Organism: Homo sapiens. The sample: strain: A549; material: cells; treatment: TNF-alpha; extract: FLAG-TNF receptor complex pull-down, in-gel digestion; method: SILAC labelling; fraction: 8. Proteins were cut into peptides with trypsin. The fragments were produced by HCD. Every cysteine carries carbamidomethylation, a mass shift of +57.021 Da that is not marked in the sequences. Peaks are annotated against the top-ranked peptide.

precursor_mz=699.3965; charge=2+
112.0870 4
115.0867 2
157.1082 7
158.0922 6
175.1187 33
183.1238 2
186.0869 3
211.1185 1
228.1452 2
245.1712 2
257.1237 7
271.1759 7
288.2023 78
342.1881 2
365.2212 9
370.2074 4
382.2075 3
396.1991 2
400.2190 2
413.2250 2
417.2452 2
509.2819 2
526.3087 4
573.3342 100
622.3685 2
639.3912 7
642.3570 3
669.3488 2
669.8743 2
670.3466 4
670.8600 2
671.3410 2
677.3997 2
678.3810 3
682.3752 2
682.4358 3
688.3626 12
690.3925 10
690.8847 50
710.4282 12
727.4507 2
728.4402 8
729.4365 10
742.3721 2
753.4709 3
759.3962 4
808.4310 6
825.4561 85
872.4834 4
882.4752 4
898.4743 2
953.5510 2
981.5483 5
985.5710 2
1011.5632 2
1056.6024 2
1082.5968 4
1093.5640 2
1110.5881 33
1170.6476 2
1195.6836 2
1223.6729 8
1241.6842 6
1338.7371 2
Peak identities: 573.33 [y5], 825.46 [b8], 288.20 [y2], 690.88 [precursor-NH3(2+)], 1110.59 [b11], 175.12 [y1], 688.36 [y6], 710.43 [b7], 690.39 [precursor-H2O(2+)], 1223.67 [b12], 271.18 [y2-NH3], 257.12 [int(ANA)], 157.11 [y1-H2O], 639.39 [b6], 808.43 [b8-NH3], 1241.68 [y12], 158.09 [y1-NH3], 981.55 [b10], 670.35 [y6-H2O], 882.48 [b9], 1082.60 [a11], 526.31 [b5], 759.40 [y7], 112.09 [imm R-NH3], 872.48 [y8], 370.21 [int(ANAL)], 186.09 [int(AN)], 682.44 [a7], 985.57 [y9], 1093.56 [b11-NH3], 1195.68 [a12], 413.23 [b4], 400.22 [y3-NH3], 228.15 [b2], 671.34 [y6-NH3], 1170.65 [y11], 1056.60 [y10], 953.55 [a10], 742.37 [y7-NH3], 342.19 [b3], 622.37 [b6-NH3], 509.28 [b5-NH3], 417.25 [y3], 396.20 [b4-NH3], 211.12 [b2-NH3]
What it could be: {"RANALLAN(+0.98)GVELR": "near certain"}
Calculated mass: 1396.7787 Da
Precursor error: -0.2 ppm
Source protein: Tumor necrosis factor (TNF, P01375)
Location: 108-120